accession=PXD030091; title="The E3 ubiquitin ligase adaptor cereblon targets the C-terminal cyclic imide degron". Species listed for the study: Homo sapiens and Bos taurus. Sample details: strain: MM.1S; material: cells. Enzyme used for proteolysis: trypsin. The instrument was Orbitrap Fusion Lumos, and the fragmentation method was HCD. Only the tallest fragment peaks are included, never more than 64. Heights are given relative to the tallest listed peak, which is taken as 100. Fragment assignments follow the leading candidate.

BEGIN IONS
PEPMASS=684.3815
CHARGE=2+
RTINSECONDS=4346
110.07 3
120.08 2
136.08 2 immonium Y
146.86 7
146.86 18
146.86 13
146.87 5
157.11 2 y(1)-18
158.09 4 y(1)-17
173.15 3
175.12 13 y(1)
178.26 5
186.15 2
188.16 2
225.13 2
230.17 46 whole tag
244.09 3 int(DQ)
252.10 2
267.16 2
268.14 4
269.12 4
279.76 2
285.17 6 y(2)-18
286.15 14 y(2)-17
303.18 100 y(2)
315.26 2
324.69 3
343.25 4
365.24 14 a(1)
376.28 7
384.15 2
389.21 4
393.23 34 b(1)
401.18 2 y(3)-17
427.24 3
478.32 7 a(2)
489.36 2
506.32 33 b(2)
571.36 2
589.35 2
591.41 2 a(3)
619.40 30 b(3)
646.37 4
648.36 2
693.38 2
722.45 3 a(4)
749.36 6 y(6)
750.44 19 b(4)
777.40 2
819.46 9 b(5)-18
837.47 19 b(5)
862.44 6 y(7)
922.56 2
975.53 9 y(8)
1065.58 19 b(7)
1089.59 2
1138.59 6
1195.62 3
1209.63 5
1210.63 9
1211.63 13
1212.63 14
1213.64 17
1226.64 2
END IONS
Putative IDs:
- (+229.16)-YLLMSIDQR [secure, 99%]
Modified residues: a TMT 6/10/11-plex tag on the N-terminus
Molecular formula: C58[13C]4H103N14[15N]O17S
Theoretical neutral mass: 1366.7482 Da
Mass error: +0.2 ppm
Explained intensity: 68%
Backbone bonds with an ion: 7 of 8
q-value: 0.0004
Protein match: Small ribosomal subunit protein uS15m (MRPS15, P82914)
Protein positions: 155-163
Organism: Homo sapiens